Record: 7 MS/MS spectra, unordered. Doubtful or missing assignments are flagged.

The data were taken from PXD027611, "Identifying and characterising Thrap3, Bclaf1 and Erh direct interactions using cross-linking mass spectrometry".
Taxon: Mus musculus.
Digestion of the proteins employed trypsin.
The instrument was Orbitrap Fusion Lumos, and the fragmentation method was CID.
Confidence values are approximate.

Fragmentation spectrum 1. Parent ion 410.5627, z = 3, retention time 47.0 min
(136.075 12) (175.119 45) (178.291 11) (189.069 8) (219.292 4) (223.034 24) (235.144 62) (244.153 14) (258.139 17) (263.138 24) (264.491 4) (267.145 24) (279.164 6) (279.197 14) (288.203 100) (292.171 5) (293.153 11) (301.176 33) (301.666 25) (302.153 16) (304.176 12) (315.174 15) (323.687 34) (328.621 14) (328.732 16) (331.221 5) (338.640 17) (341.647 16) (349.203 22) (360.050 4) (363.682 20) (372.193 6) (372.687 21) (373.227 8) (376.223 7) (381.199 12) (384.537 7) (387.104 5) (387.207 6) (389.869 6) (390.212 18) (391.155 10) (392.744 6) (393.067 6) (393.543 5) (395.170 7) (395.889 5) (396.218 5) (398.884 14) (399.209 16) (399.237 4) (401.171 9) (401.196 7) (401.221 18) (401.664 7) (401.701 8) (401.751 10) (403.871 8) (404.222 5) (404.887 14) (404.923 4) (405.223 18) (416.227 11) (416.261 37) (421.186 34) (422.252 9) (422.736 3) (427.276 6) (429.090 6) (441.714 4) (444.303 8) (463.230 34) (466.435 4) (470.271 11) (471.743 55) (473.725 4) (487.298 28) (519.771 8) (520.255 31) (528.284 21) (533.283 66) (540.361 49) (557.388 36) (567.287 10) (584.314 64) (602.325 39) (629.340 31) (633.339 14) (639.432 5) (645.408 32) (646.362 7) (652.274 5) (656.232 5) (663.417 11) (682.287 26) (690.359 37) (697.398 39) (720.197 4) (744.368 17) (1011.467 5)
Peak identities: [(175.119, "y1"), (244.153, "y4^2+"), (258.139, "b4-H2O^2+"), (267.145, "b4^2+"), (288.203, "y2"), (304.176, "b2"), (315.174, "b5-NH3^2+"), (323.687, "b5^2+"), (349.203, "y6^2+"), (363.682, "b6-NH3^2+"), (372.193, "b6^2+"), (399.237, "y3-NH3"), (404.222, "y7-H2O^2+"), (404.887, "precursor-NH3^3+"), (405.223, "b3"), (416.261, "y3"), (463.230, "b8-NH3^2+"), (470.271, "y4-NH3"), (471.743, "b8^2+"), (487.298, "y4"), (519.771, "b9-NH3^2+"), (528.284, "b9^2+"), (533.283, "b4"), (567.287, "y5-NH3"), (584.314, "y5"), (629.340, "b5-NH3"), (646.362, "b5"), (697.398, "y6")]
Best match: RFTQLD(-h2o)AQLR (90%)
Calculated monoisotopic mass: 1228.6677 Da

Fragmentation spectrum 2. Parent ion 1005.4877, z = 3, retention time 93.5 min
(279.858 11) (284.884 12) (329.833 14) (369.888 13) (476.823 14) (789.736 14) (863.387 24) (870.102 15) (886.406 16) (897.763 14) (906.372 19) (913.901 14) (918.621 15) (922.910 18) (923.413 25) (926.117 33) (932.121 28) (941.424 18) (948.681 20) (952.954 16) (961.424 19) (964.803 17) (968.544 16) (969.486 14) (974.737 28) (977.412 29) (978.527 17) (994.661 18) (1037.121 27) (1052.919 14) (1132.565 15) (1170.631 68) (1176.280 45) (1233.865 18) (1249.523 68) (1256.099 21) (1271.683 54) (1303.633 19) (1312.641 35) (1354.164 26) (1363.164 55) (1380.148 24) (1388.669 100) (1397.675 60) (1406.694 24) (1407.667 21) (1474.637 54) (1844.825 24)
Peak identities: [(906.372, "b11"), (977.412, "b12"), (1170.631, "y11"), (1249.523, "b16"), (1271.683, "y12"), (1474.637, "b18"), (1844.825, "b22")]
Best match: FGAM(ox)GGGGPSAAGGGTPQPTATPTLNQLLTSPS (60%); else anything else (40%)

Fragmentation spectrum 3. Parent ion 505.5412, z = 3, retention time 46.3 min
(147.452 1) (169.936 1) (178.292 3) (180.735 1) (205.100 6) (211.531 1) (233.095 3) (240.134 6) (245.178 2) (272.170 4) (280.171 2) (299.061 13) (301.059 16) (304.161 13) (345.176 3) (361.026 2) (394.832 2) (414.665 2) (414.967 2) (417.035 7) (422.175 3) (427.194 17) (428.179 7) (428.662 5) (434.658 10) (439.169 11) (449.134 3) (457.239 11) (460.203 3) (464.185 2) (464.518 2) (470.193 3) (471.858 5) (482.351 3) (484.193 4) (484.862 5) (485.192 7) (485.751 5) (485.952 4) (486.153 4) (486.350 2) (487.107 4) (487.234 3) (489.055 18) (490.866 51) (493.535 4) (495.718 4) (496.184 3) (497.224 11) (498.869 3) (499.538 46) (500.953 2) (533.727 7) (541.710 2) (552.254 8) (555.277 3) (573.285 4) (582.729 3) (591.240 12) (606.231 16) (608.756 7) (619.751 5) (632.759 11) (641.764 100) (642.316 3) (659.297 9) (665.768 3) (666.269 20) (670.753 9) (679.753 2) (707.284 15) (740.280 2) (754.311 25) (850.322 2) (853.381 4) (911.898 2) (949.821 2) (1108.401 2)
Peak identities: [(205.100, "a2"), (233.095, "b2"), (304.161, "y2"), (428.179, "y11^3+"), (434.658, "y7^2+"), (471.858, "y12^3+"), (484.193, "y8^2+"), (499.538, "precursor-H2O^3+"), (533.727, "y9^2+"), (582.729, "y10-NH3^2+"), (591.240, "y10^2+"), (632.759, "y11-H2O^2+"), (641.764, "y11^2+"), (707.284, "y12^2+")]
Best match: TMTDVVGNPEEER plus a calcium ion in place of two protons (+37.947 Da), site not determined (90%)

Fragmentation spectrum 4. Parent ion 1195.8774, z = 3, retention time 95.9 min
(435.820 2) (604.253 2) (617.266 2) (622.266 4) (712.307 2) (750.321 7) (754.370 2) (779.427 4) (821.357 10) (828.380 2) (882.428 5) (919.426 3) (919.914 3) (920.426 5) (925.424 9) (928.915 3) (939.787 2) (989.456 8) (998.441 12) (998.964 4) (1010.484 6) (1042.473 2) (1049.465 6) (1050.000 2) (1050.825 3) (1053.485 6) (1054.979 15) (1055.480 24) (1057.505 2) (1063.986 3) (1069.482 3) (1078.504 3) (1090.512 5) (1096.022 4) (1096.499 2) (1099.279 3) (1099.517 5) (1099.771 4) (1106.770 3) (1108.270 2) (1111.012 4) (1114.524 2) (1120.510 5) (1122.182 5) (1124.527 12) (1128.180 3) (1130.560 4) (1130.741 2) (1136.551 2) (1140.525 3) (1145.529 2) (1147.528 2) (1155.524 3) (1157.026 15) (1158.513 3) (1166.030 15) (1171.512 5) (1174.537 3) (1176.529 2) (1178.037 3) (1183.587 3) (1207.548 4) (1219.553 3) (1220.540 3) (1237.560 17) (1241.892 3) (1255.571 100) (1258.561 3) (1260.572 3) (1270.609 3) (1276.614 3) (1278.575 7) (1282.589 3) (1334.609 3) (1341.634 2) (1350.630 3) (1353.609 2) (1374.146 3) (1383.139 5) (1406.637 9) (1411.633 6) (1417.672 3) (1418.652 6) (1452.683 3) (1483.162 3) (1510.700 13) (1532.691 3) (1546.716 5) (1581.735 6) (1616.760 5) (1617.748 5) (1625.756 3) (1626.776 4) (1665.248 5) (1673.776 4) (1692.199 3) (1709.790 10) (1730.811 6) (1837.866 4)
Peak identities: [(604.253, "y5-H2O"), (622.266, "y5"), (750.321, "y6"), (754.370, "b9"), (821.357, "y7"), (882.428, "b10"), (920.426, "y8"), (1010.484, "b11"), (1049.465, "y9"), (1120.510, "y10"), (1124.527, "b12"), (1174.537, "precursor-CH4SO^3+"), (1207.548, "y11"), (1237.560, "b13-H2O"), (1255.571, "b13"), (1260.572, "y12-H2O"), (1278.575, "y12"), (1334.609, "b14-H2O"), (1406.637, "y13"), (1616.760, "y15"), (1673.776, "y16"), (1730.811, "y17")]
Best match: VSAPPGSSAQQNMPPQMM(ox)GGPIQASAEVAQQGTMW (50%); else VSAPPGSSAQQNMPPQM(ox)MGGPIQASAEVAQQGTMW (45%)
Positional isomers that this scan does not fully resolve.

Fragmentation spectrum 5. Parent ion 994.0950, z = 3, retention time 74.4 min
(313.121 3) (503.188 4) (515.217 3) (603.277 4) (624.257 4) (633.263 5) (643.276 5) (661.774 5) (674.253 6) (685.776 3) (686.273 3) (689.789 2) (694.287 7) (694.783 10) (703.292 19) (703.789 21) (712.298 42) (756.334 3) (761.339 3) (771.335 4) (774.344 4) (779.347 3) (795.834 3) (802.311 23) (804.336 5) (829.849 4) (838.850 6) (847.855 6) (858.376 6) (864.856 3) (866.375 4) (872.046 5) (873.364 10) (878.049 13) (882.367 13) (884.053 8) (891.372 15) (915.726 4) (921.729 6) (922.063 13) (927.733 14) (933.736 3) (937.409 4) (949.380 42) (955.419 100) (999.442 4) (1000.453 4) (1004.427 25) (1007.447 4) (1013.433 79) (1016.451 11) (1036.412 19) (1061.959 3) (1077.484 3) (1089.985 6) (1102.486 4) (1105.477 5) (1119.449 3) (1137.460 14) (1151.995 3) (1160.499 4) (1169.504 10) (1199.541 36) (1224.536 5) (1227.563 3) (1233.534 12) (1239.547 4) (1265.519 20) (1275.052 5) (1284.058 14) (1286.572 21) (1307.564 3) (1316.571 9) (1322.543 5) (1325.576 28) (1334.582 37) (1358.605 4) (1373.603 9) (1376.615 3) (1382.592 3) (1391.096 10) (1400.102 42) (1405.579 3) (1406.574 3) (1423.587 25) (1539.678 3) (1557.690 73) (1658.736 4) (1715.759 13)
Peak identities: [(313.121, "y2"), (503.188, "b4"), (515.217, "y4"), (603.277, "internal-PSSSPF"), (624.257, "b11-H2O^2+"), (633.263, "b11^2+"), (643.276, "y5"), (661.774, "b12^2+"), (674.253, "b6"), (703.292, "b13-H2O^2+"), (703.789, "b13-NH3^2+"), (712.298, "b13^2+"), (771.335, "y6"), (795.834, "b15-NH3^2+"), (802.311, "b7"), (804.336, "b15^2+"), (838.850, "b16-H2O^2+"), (847.855, "b16^2+"), (882.367, "b17-H2O^2+"), (891.372, "b17^2+"), (937.409, "y8-H2O"), (949.380, "b8"), (955.419, "y8"), (1004.427, "b19-H2O^2+"), (1013.433, "b19^2+"), (1036.412, "b9"), (1061.959, "b20^2+"), (1102.486, "y9"), (1105.477, "b21^2+"), (1119.449, "b10-H2O"), (1137.460, "b10"), (1160.499, "b22-H2O^2+"), (1169.504, "b22^2+"), (1199.541, "y10"), (1224.536, "b23-H2O^2+"), (1233.534, "b23^2+"), (1265.519, "b11"), (1275.052, "b24-H2O^2+"), (1284.058, "b24^2+"), (1286.572, "y11"), (1322.543, "b12"), (1325.576, "b25-H2O^2+"), (1334.582, "b25^2+"), (1373.603, "y12"), (1391.096, "b26-H2O^2+"), (1400.102, "b26^2+"), (1405.579, "b13-H2O"), (1406.574, "b13-H2O 13C"), (1423.587, "b13"), (1539.678, "y14-H2O"), (1557.690, "y14"), (1658.736, "y15"), (1715.759, "y16")]
Best match: HDSYGNQFSTQGTPSSSPFPSQQTTMY (99%)
Calculated monoisotopic mass: 2979.2617 Da

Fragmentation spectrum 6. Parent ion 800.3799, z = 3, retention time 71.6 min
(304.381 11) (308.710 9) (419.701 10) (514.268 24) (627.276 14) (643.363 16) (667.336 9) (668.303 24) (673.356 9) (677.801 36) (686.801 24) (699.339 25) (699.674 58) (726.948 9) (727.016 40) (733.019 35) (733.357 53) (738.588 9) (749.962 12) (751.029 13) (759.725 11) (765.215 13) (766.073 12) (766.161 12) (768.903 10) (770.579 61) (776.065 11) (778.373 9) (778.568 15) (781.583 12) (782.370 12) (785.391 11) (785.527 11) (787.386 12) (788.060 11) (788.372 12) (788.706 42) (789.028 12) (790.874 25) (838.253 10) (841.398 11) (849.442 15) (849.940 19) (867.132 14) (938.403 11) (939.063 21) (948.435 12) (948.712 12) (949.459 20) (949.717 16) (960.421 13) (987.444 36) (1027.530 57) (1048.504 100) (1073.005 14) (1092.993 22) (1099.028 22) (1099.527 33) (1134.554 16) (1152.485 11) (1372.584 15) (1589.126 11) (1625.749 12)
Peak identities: [(514.268, "y8^2+"), (627.276, "b12-H2O^2+"), (667.336, "internal-PEQLQA"), (677.801, "b13-H2O^2+"), (686.801, "b13^2+"), (699.339, "y18^3+"), (699.674, "y18^3+ 13C"), (733.019, "y19^3+"), (733.357, "y19^3+ 13C"), (949.459, "y16^2+"), (1027.530, "y8"), (1048.504, "y18^2+"), (1099.028, "y19^2+"), (1099.527, "y19^2+ 13C"), (1134.554, "y20^2+"), (1372.584, "b13")]
Best match: MATPTPGHIM(ox)SMTPEQLQAWR (50%); else MATPTPGHIMSM(ox)TPEQLQAWR (25%); else anything else (25%)
Positional isomers that this scan does not fully resolve.

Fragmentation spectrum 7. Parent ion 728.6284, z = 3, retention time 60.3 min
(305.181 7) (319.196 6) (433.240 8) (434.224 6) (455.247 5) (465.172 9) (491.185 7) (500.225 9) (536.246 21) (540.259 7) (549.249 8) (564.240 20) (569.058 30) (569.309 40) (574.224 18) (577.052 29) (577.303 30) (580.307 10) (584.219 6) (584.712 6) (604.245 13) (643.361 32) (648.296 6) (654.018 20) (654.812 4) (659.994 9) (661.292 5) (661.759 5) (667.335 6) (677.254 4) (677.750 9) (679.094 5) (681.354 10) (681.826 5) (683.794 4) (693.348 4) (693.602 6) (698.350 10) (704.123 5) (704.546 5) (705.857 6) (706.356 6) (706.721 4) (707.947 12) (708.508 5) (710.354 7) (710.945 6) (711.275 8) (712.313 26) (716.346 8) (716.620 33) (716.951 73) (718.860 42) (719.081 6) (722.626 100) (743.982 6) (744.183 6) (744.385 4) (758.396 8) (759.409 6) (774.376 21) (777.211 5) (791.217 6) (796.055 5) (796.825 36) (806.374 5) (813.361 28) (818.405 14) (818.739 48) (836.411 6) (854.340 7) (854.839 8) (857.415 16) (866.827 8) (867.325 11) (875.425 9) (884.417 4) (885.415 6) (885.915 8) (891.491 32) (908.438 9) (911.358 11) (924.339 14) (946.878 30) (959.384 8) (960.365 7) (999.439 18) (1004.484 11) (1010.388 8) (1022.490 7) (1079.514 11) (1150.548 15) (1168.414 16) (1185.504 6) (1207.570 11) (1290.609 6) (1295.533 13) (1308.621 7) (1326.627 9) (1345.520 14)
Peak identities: [(319.196, "y3"), (434.224, "y4"), (500.225, "y8^2+"), (549.249, "y5"), (574.224, "b5-H2O"), (604.245, "y10^2+"), (661.759, "y11^2+"), (712.313, "y6"), (722.626, "precursor-H2O^3+"), (796.825, "y14^2+"), (813.361, "y7"), (854.340, "y15^2+"), (854.839, "y15^2+ 13C"), (911.358, "y16^2+"), (946.878, "y17^2+"), (959.384, "b9-H2O"), (960.365, "b9-NH3"), (999.439, "y8"), (1168.414, "b11-NH3")]
Best match: QYANDNGVDGEWTYDDATK, carrying a sodium ion in place of a proton (+21.982 Da) at an undetermined site (90%)